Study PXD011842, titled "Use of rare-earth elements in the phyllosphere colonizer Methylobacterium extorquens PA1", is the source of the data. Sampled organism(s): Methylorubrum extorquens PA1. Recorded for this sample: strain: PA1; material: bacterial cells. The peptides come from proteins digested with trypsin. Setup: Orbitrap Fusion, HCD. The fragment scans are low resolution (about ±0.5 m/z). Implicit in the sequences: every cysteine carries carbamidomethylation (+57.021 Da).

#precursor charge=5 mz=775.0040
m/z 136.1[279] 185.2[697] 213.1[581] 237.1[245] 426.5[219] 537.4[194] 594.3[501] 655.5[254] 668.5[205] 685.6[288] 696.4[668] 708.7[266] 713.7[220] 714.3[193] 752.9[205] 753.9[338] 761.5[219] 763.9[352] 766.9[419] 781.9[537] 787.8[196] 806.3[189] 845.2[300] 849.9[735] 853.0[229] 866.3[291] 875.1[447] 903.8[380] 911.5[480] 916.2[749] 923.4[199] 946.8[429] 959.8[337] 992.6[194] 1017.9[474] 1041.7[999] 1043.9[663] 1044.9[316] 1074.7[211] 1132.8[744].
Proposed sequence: IVYTSSVATIKPHDDGTPADETRPLTPETAIGAYKR
Probability: 90%
Molecular formula: C170H272N46O57
Calculated mass: 3869.9799 Da
Mass error: +0.9 ppm
Bonds covered: 7 of 35
Observed mass: 3869.984 Da
Order taken from the database: I1-V2, Y3-A8, T9-K11, P12-T17, P18-A19, D20-I31, A33-R36
Fragment annotation:
a2: 185.2
y19+++: 696.4
y19++: 1043.9
b2: 213.1
y5: 594.3
y28+++: 1017.9
y25+++: 903.8
y17++: 959.8
imm Y: 136.1
y4: 537.4